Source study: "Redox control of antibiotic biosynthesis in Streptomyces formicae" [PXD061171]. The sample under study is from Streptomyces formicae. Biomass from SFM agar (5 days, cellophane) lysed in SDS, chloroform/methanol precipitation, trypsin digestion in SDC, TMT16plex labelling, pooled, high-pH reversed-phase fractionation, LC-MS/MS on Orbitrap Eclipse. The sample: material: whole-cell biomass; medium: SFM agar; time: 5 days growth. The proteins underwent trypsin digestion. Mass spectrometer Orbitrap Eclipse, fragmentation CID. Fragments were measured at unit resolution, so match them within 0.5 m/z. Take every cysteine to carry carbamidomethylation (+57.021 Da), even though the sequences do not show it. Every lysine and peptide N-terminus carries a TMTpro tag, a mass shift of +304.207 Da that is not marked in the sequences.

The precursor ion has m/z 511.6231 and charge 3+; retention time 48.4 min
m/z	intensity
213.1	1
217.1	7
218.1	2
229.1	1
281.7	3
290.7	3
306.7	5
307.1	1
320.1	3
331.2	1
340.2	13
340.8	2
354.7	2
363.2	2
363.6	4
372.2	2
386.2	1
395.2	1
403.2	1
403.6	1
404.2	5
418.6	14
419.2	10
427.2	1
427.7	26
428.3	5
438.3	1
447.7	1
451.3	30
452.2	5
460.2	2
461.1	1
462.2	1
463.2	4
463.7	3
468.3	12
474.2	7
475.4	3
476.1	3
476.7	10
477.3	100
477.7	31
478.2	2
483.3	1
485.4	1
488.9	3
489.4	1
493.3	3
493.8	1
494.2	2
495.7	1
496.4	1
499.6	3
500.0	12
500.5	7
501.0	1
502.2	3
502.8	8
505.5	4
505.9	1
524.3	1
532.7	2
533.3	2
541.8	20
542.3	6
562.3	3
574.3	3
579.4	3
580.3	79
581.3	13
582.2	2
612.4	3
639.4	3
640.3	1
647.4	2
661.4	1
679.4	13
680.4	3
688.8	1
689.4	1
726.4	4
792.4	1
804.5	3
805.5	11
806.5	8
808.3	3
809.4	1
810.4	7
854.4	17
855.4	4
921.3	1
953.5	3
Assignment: NYGSQVEK, 99%
Mods: only the fixed ones | Chemical formula: C55[13C]14H111N13[15N]4O21 | Calculated mass: 1531.8492 Da | Precursor error: -1.1 ppm | Explained intensity: 64% | Bonds covered: 7 of 7 | Protein match: Outer membrane stress sensor protease DegS (KY5_2774, A0A291Q840) | Location: 512-519 | Taxon: Streptomyces formicae
Assignments:
m/z 451.3: y(1)
m/z 580.3: y(2)
m/z 290.7: y(2)++
m/z 679.4: y(3)
m/z 340.2: y(3)++
m/z 404.2: y(4)++
m/z 476.7: y(6)++
m/z 419.2: b(1)
m/z 639.4: b(3)
m/z 726.4: b(4)
m/z 363.6: b(4)++
m/z 854.4: b(5)
m/z 427.7: b(5)++
m/z 953.5: b(6)
m/z 477.3: b(6)++
m/z 541.8: b(7)++
m/z 562.3: y(2)-H2O
m/z 418.6: b(5)-H2O++
m/z 468.3: b(6)-H2O++
m/z 452.2: y(1) isotope
m/z 581.3: y(2) isotope
m/z 640.3: b(3) isotope
m/z 680.4: y(3) isotope
m/z 855.4: b(5) isotope